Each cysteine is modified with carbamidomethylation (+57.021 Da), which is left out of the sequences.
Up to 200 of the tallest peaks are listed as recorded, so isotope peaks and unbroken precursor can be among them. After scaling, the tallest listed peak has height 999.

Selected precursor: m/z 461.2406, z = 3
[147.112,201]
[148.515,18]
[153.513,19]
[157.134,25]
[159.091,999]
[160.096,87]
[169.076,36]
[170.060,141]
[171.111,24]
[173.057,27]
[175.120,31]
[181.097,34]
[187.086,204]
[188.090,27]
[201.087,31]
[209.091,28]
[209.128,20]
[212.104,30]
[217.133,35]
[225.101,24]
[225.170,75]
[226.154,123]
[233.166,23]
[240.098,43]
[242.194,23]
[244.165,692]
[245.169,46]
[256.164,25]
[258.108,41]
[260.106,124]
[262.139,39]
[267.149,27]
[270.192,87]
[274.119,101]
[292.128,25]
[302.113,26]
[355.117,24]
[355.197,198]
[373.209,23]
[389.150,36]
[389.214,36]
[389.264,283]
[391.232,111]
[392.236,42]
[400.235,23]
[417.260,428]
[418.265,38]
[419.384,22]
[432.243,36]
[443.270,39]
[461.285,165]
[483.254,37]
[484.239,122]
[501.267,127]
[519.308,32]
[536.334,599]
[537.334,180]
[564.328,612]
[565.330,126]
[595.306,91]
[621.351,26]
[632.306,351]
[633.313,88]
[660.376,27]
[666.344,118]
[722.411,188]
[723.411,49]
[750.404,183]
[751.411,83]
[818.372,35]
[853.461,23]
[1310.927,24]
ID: RLFFWMQEPK 99%
Modifications: none
Chemical formula: C67H96N16O14S
Theoretical neutral mass: 1380.7013 Da
Error: -0.9 ppm
Intensity explained: 76%
Bond coverage: 8 of 9
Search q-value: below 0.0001
Protein: Proteasomal ubiquitin receptor ADRM1 (ADRM1, Q16186)
Species: Homo sapiens
Order not fixed by the main ion series: R1-L2
Interpreted peaks: y1 (147.112), y2 (244.165), y3 (373.209), y4 (501.267), y5 (632.306), b2 (270.192), b3 (417.260), b4 (564.328), b5 (750.404), y2-H2O (226.154), y3-H2O (355.197), y4-H2O (483.254), y4-NH3 (484.239), b3-NH3 (400.235), a2 (242.194), a3 (389.264), a4 (536.334), a5 (722.411), int. QE-H2O (240.098), int. QE (258.108), int. MQ (260.106), int. MQE (389.150), immonium W (159.091), immonium W isotope (160.096), y2 isotope (245.169), b3 isotope (418.265), a4 isotope (537.334), b4 isotope (565.330), y5 isotope (633.313), a5 isotope (723.411), b5 isotope (751.411)

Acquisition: Sampled organism(s): Homo sapiens. Protease used: trypsin. Mass spectrometer: Q Exactive HF.